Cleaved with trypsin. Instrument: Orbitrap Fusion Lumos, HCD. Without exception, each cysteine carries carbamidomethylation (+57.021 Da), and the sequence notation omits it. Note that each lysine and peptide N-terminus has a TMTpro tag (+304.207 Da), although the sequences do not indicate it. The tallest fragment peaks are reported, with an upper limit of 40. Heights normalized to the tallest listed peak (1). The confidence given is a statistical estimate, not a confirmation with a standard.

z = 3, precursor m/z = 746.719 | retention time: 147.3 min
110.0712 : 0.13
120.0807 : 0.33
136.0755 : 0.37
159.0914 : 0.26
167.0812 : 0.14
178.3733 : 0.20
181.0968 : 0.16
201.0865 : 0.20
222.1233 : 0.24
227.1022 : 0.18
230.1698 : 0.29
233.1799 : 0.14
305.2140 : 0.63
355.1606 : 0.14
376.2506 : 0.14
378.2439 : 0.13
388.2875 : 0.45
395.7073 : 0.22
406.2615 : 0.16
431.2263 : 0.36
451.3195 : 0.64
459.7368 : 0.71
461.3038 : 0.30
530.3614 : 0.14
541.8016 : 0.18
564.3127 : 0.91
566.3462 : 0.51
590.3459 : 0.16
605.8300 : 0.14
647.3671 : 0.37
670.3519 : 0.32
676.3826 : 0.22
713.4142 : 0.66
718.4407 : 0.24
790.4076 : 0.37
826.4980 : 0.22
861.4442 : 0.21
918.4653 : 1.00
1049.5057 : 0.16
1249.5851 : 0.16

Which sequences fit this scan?
MGAPEAGMAEYLFDK
Conf.: very strong, 99%

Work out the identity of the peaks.
120.0807 (immonium F); 136.0755 (immonium Y); 201.0865 (int(EA)); 227.1022 (int(PE)); 305.2140 (intact tag); 355.1606 (int(GAPE)); 451.3195 (y1); 564.3127 (b3); 566.3462 (y2); 713.4142 (y3); 790.4076 (b5); 826.4980 (y4); 861.4442 (b6); 918.4653 (b7); 1049.5057 (b8); 1249.5851 (b10)

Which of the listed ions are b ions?
b3, b5, b6, b7, b8 and b10.

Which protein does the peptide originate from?
Ferritin heavy chain (Fth1, P09528), residues 159 to 173.

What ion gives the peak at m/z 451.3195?
mz=451.3195; ion=y1; description=the last residue (K), charge 1+

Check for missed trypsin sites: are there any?
There are none.